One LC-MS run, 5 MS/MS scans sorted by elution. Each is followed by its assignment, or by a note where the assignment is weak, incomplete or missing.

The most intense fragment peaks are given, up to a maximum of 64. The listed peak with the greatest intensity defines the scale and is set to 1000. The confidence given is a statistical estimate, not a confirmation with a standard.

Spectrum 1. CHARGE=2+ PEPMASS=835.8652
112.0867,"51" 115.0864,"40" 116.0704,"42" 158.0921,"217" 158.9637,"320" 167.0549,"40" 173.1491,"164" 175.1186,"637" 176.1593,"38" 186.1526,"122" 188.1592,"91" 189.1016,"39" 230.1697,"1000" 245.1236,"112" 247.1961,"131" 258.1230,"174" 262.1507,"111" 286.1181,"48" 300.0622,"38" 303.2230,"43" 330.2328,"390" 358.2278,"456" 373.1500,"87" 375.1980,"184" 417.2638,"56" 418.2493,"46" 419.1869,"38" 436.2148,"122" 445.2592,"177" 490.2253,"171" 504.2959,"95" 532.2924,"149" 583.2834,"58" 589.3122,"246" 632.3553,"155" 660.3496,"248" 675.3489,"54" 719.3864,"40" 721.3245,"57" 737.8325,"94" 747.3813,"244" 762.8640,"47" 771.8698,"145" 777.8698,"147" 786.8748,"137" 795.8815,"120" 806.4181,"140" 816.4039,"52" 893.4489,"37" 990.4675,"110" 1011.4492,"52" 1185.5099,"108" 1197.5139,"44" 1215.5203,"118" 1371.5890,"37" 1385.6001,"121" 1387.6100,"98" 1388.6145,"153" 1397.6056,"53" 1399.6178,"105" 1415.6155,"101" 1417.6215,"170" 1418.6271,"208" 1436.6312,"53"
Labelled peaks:
175.1186: y1 +R
262.1507: y2 +S
436.2148: y4 +SS
583.2834: y5 +F
358.2278: b1 +(+229.16)-Q
445.2592: b2 +S
532.2924: b3 +S
589.3122: b4 +G
660.3496: b5 +A
747.3813: b6 +S
158.0921: y1-NH3
245.1236: y2-NH3
419.1869: y4-NH3
1215.5203: y13-H3PO4
816.4039: b7-H3PO4
990.4675: b9-H3PO4
330.2328: a1
417.2638: a2
504.2959: a3
632.3553: a5
719.3864: a6
786.8748: precursor-H3PO4 2+
112.0867: immonium R-NH3
230.1697: cleaved tag
Best match: (+229.16)-QSSGASS(+79.97)SSFSSSR 0.50 or (+229.16)-QSSGASSSS(+79.97)FSSSR 0.25 or (+229.16)-QSSGASSS(+79.97)SFSSSR 0.15
Taxon: Homo sapiens

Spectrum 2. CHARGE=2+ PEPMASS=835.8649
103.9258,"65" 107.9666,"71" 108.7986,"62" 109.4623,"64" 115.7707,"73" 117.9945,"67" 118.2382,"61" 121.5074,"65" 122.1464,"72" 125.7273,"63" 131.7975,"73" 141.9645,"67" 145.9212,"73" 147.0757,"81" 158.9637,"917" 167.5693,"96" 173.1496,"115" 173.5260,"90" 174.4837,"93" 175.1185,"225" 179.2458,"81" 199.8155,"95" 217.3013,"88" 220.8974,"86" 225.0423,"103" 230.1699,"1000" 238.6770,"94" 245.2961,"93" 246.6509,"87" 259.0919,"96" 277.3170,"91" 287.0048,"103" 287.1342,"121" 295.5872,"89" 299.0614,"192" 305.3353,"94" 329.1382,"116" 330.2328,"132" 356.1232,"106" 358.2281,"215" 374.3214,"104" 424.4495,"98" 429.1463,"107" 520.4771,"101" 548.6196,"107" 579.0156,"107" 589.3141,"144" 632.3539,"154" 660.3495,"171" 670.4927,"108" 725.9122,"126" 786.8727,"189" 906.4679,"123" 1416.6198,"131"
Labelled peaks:
175.1185: y1 +R
429.1463: y3 +SS(+79.97)
358.2281: b1 +(+229.16)-Q
589.3141: b4 +SSG
660.3495: b5 +A
330.2328: a1
632.3539: a5
786.8727: precursor-H3PO4 2+
230.1699: cleaved tag
Best match: (+229.16)-QSSGASSSSFSSS(+79.97)R 0.25 or (+229.16)-QSSGASSSSFSS(+79.97)SR 0.20 or (+229.16)-QSSGASS(+79.97)SSFSSSR 0.10 or (+229.16)-QSSGAS(+79.97)SSSFSSSR 0.10 or something unlisted 0.35

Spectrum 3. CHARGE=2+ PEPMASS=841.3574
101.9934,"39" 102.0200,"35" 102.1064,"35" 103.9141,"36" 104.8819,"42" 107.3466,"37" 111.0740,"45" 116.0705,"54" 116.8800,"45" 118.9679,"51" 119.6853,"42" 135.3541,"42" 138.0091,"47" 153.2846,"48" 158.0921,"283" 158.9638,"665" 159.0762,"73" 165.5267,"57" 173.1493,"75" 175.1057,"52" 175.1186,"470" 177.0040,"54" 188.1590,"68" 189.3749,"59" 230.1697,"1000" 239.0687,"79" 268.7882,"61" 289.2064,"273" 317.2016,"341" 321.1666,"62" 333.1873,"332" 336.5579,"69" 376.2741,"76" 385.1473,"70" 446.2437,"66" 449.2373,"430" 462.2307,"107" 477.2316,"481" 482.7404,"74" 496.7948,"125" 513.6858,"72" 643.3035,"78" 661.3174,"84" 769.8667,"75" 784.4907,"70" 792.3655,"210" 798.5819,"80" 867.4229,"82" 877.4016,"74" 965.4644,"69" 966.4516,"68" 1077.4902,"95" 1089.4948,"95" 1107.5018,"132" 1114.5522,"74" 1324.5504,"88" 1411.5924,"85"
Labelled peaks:
175.1186: y1 +R
333.1873: y3 +GT
462.2307: y4 +E
317.2016: b1 +(+229.16)-S
477.2316: b2 +C(+57.02)
661.3174: b4 +PS
966.4516: b7 +FSA
158.0921: y1-NH3
385.1473: y7-H2O 2+
1107.5018: y11-H3PO4
643.3035: b4-H2O
877.4016: b6-H2O
289.2064: a1
449.2373: a2
792.3655: precursor-H3PO4 2+
159.0762: int SA
230.1697: cleaved tag
Best match: (+229.16)-SC(+57.02)PSFSASS(+79.97)EGTR 0.50 or (+229.16)-SC(+57.02)PSFSAS(+79.97)SEGTR 0.35 or (+229.16)-SC(+57.02)PSFS(+79.97)ASSEGTR 0.15
Taxon: Homo sapiens

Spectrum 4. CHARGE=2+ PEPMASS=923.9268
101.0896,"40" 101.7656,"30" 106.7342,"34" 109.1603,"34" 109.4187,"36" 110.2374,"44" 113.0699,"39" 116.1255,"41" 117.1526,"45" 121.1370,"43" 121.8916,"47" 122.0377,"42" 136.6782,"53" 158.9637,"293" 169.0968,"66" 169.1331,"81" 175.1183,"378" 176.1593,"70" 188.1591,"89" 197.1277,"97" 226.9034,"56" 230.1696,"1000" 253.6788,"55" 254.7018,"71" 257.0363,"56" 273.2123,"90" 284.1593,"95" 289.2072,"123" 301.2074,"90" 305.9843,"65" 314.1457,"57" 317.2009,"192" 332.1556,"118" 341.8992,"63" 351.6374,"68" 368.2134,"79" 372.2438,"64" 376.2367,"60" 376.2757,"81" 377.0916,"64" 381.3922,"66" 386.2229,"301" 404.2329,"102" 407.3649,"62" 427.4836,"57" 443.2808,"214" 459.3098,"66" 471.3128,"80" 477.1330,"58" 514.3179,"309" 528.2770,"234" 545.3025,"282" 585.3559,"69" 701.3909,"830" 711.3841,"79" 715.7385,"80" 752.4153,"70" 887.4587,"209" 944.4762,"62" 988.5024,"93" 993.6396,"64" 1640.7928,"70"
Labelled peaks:
175.1183: y1 +R
545.3025: y5
701.3909: y7 +GV
887.4587: y9 +AD
988.5024: y10 +T
317.2009: b1 +(+229.16)-S
332.1556: y3-NH3
528.2770: y5-NH3
386.2229: b2-H3PO4
289.2072: a1
284.1593: int PVS
230.1696: cleaved tag
Best match: (+229.16)-SS(+79.97)LM(+15.99)DTADGVPVSSR 0.75 or (+229.16)-SSLM(+15.99)DT(+79.97)ADGVPVSSR 0.25
Taxon: Homo sapiens

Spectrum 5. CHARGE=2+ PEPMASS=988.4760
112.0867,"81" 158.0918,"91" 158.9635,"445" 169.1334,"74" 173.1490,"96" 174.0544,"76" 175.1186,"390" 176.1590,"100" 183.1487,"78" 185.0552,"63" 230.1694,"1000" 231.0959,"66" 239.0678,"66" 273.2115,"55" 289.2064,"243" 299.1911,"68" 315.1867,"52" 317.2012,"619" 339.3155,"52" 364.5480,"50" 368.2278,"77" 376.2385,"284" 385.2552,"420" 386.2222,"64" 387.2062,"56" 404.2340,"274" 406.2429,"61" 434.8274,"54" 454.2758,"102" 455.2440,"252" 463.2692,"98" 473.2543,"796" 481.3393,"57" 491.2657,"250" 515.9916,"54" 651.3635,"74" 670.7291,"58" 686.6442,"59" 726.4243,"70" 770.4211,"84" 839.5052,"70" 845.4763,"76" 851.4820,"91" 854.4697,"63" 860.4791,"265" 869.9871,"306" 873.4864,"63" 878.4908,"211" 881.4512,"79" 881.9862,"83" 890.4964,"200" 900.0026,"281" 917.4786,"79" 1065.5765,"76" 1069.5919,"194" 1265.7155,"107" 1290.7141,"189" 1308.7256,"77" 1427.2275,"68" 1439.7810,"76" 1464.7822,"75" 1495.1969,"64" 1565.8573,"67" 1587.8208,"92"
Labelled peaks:
175.1186: y1 +R
385.2552: y3 +PI
317.2012: b1 +(+229.16)-S
404.2340: b2 +S
491.2657: b3 +S
917.4786: b7
158.0918: y1-NH3
368.2278: y3-NH3
454.2758: y4-H3PO4
386.2222: b2-H2O
473.2543: b3-H2O
770.4211: b6-H2O
289.2064: a1
376.2385: a2
463.2692: a3
112.0867: immonium R-NH3
230.1694: cleaved tag
Best match: (+229.16)-SSSPVTELAS(+79.97)RS(+79.97)PIR 0.90 or (+229.16)-SSSPVT(+79.97)ELASRS(+79.97)PIR 0.05
Elemental formula: C74[13C]4H137N22[15N]O32P2; Theoretical neutral mass: 1974.9380 Da; Mass error: -0.3 ppm; Explained intensity: 50%; Backbone bonds with an ion: 6 of 14; Taxon: Homo sapiens

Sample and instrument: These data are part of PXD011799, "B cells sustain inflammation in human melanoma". The sample was sourced from Homo sapiens. The study asks how melanoma-secreted factors change tumor-associated and peripheral blood B cells. EBV-immortalized B cells from melanoma patients were cultured in autologous melanoma-conditioned medium or control (mock) medium and profiled by TMT-labelled proteomics and phosphoproteomics alongside RNA-seq. SDS lysis, FASP tryptic digestion, C18 desalting, TMT 10plex labelling, pooling, off-line high-pH reversed-phase fractionation (12 fractions), TiO2 phosphopeptide enrichment; nanoLC-MS/MS on Orbitrap Fusion Lumos. Sample conditions: material: EBV-immortalized B cells (peripheral blood and tumor-associated); extract: TiO2 phosphopeptide enrichment; fraction: 9. Enzyme used for proteolysis: trypsin. Spectra were recorded on Orbitrap Fusion Lumos using HCD fragmentation.